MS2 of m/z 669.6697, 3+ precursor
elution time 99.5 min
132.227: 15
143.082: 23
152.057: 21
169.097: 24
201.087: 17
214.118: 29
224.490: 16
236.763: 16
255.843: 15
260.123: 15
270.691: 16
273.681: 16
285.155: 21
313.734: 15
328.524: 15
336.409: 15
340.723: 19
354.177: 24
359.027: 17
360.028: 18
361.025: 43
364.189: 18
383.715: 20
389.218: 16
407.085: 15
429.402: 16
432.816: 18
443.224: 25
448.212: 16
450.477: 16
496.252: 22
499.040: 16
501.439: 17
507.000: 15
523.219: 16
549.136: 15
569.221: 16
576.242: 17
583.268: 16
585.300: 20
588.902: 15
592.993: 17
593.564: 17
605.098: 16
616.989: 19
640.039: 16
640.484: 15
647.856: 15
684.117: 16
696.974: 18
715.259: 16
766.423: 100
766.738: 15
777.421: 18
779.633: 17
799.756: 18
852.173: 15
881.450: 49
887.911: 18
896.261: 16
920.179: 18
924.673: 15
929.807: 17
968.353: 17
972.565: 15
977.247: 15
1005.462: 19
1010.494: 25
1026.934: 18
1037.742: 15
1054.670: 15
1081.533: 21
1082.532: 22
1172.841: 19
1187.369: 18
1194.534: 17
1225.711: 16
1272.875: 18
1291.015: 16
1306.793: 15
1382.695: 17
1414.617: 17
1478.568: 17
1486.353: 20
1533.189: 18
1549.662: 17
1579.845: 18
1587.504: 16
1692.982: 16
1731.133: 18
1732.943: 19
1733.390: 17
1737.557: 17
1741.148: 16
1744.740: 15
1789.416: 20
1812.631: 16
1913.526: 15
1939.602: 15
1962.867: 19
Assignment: AAAASAAAAAAQAEDPSFFLR, high
Formula: C88H135N25O29
Monoisotopic mass: 2005.9858 Da
Precursor mass error: +0.8 ppm
Share of listed intensity explained: 21%
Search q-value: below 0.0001
Taxon: Chlamydomonas reinhardtii
Observed mass: 2005.987 Da
Order taken from the database: S5-A6, A9-Q12, P16-R21
What each peak is:
- 766.423: y6
- 383.715: y6^2
- 881.450: y7 +D
- 1010.494: y8 +E
- 1081.533: y9 +A
- 143.082: b2 +AA
- 214.118: b3 +A
- 285.155: b4 +A
- 443.224: b6 +SA
- 585.300: b8 +AA
- 354.177: b5-18
- 496.252: b7-18
- 1082.532: y9 isotope

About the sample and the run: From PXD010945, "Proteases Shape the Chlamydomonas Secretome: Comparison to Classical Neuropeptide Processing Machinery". The sample is from Chlamydomonas reinhardtii. Soluble secretome of mating Chlamydomonas reinhardtii gametes (plus and minus mixed) was analysed to find proteases and cleaved extracellular matrix proteins such as pherophorins. Proteins were fractionated by SDS-PAGE gel slices and identified by LC-MS/MS. Runs are replicate secretome preparations without a comparison between conditions. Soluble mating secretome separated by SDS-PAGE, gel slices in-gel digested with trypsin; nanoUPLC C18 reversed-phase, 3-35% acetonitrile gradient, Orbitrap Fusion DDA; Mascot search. Digestion: trypsin. The instrument was Orbitrap Fusion.